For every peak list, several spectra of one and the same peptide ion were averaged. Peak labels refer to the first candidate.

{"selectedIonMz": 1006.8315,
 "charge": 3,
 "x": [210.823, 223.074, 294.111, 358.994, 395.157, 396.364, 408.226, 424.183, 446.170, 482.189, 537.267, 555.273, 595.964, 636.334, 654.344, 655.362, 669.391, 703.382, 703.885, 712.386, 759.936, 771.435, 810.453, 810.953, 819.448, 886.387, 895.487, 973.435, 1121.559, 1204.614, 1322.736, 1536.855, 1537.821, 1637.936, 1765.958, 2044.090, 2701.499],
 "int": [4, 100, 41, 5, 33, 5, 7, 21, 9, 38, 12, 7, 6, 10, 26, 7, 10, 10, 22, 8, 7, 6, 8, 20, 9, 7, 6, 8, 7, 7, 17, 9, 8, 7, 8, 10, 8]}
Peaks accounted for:
  223.07 y2
  294.11 y3
  395.16 y4
  424.18 b5-H2O
  482.19 y5
  537.27 b6-H2O
  555.27 b6
  636.33 b7-H2O
  654.34 b7
  703.38 b14-H2O^2
  703.89 b14-NH3^2
  712.39 b14^2
  759.94 b15-H2O^2
  810.45 b16-H2O^2
  810.95 b16-NH3^2
  819.45 b16^2
  886.39 y9
  973.44 y10
  1322.74 b13
  1536.86 b15
Candidates:
1. ESGPALVKPTQTLTLTC[Carbamidomethyl]TFSGFSLSTAGM[Oxidation] (90%)
Monoisotopic mass: 3017.4726 Da | Matched intensity: 78%

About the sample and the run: Precursor fragmentation: HCD.